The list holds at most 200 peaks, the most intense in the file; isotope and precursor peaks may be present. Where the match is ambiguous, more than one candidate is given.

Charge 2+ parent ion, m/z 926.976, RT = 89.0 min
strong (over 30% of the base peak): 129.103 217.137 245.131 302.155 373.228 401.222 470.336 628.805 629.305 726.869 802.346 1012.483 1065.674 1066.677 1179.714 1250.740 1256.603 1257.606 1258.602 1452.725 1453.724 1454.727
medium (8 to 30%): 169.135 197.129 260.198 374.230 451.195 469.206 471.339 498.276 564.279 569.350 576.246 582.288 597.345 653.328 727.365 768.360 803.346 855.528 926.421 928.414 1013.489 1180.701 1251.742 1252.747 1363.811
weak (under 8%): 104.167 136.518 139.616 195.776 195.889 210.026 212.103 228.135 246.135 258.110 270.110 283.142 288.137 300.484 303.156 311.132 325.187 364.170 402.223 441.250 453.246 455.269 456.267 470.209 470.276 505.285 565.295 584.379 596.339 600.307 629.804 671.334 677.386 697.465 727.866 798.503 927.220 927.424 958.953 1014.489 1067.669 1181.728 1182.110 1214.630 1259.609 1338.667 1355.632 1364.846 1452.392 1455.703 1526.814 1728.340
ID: LMGVPVPFPIPEPDGC[Carbamidomethyl]K - confident
Modified residues: carbamidomethylation on C16
Formula: C85H133N19O23S2
Cleavages seen: 9 of 16
Protein match: NPC intracellular cholesterol transporter 2 (NPC2, P61916)
Precursor neutral mass: 1851.937 Da
What each peak is: 129.103 y1-H2O; 169.135 int. VP-CO; 197.129 int. VP; 217.137 a2; 245.131 b2; 246.135 b2 iso1; 270.110 int. PDG; 288.137 int. MGV; 302.155 b3; 303.156 b3 iso1; 364.170 y3; 373.228 a4; 374.230 a4 iso1; 401.222 b4; 402.223 b4 iso1; 441.250 int. PVPF; 455.269 int. PFPI; 498.276 b5; 569.350 a6; 576.246 y5; 597.345 b6; 628.805 y11^2+; 629.305 y11^2+ iso1; 629.804 y11^2+ iso2; 726.869 y13^2+; 727.365 y13^2+ iso1; 727.866 y13^2+ iso2; 802.346 y7; 803.346 y7 iso1; 1012.483 y9; 1013.489 y9 iso1; 1014.489 y9 iso2; 1256.603 y11; 1257.606 y11 iso1; 1258.602 y11 iso2; 1259.609 y11 iso3; 1452.725 y13; 1453.724 y13 iso1; 1454.727 y13 iso2

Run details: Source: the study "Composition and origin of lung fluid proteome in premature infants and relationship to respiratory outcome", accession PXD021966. Sample species: Homo sapiens. Proteins were digested with trypsin. Instrument: Q Exactive (fragmentation by HCD).